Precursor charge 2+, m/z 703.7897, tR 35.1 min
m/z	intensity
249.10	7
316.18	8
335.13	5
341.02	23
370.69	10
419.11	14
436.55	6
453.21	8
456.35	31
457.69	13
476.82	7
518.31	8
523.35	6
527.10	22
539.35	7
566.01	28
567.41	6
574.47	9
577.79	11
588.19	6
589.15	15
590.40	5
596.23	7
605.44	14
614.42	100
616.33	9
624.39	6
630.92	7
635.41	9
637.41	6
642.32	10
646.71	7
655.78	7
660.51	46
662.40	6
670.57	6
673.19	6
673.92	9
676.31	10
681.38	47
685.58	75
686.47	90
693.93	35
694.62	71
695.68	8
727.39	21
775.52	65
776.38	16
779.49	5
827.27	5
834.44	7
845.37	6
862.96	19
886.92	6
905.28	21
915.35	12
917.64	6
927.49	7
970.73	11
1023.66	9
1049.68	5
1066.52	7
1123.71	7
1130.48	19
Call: EFC(cam)ENLSADC(cam)R(+6) 0.99
PTMs: carbamidomethylation on C3, carbamidomethylation on C10 and a heavy SILAC label on R11
Molecular formula: C49[13C]6H85N17O22S2
Calculated monoisotopic mass: 1405.5698 Da
Error: -3.5 ppm
Backbone bonds with an ion: 6 of 10
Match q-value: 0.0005
Organism: Mus musculus
Neutral mass: 1405.565 Da
Order not shown by the fragments: E1-F2, C3-N5, C10-R11
Annotation:
y2: 341.02
y3: 456.35
y4: 527.10
y5: 614.42
y6: 727.39
y9: 1130.48
b9: 1066.52
y5-H2O: 596.23
b3-H2O: 419.11
b5-H2O: 662.40
a2: 249.10
y9++ or b4: 566.01
prec-H2O++: 694.62

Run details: The biological source of the sample is Mus musculus. Sample details: strain: TtT/GF; material: cultured cells; silac mix: vehicle (light) and TGFβ (heavy); fraction: fraction 2. Digestion enzyme: trypsin. Instrument: LTQ Orbitrap. Fragment masses are of low resolution, good to about 0.5 m/z.